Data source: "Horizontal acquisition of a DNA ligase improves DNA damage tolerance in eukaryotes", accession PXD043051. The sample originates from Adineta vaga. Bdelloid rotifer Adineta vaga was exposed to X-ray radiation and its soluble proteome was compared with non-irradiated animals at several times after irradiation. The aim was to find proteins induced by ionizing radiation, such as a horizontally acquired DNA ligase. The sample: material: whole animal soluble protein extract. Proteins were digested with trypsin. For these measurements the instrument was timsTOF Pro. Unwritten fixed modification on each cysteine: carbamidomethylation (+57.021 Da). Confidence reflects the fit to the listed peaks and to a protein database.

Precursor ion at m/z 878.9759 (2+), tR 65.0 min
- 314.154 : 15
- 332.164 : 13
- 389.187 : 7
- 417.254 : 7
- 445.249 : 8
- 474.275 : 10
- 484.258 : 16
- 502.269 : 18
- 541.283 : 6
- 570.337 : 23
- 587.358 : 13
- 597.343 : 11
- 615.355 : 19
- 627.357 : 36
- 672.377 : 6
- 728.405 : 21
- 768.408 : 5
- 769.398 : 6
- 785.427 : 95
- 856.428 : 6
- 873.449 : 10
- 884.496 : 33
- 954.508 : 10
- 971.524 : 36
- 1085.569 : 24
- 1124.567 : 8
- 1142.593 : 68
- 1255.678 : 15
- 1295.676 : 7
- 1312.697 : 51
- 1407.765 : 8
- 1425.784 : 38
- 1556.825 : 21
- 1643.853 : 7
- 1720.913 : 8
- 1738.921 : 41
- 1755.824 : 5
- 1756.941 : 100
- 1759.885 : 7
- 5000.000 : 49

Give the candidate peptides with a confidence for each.
* LSMLGLGNSVGTGPQGIR	high, 99%

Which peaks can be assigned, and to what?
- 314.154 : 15 [b3-H2O]
- 332.164 : 13 [b3]
- 389.187 : 7 [internal SMLG]
- 417.254 : 7 [a4]
- 445.249 : 8 [b4]
- 474.275 : 10 [a5]
- 484.258 : 16 [b5-H2O]
- 502.269 : 18 [b5]
- 541.283 : 6 [unknown]
- 570.337 : 23 [y5]
- 587.358 : 13 [a6]
- 597.343 : 11 [b6-H2O]
- 615.355 : 19 [b6]
- 627.357 : 36 [y6]
- 672.377 : 6 [b7]
- 728.405 : 21 [y7]
- 768.408 : 5 [b8-H2O]
- 769.398 : 6 [b8-NH3]
- 785.427 : 95 [y8]
- 856.428 : 6 [b9-NH3]
- 873.449 : 10 [b9]
- 884.496 : 33 [y9]
- 954.508 : 10 [b10-H2O]
- 971.524 : 36 [y10]
- 1085.569 : 24 [y11]
- 1124.567 : 8 [unknown]
- 1142.593 : 68 [y12]
- 1255.678 : 15 [y13]
- 1295.676 : 7 [y14-NH3]
- 1312.697 : 51 [y14]
- 1407.765 : 8 [y15-H2O]
- 1425.784 : 38 [y15]
- 1556.825 : 21 [y16]
- 1643.853 : 7 [y17]
- 1720.913 : 8 [unknown]
- 1738.921 : 41 [unknown]
- 1755.824 : 5 [unknown]
- 1756.941 : 100 [parent]
- 1759.885 : 7 [unknown]
- 5000.000 : 49 [unknown]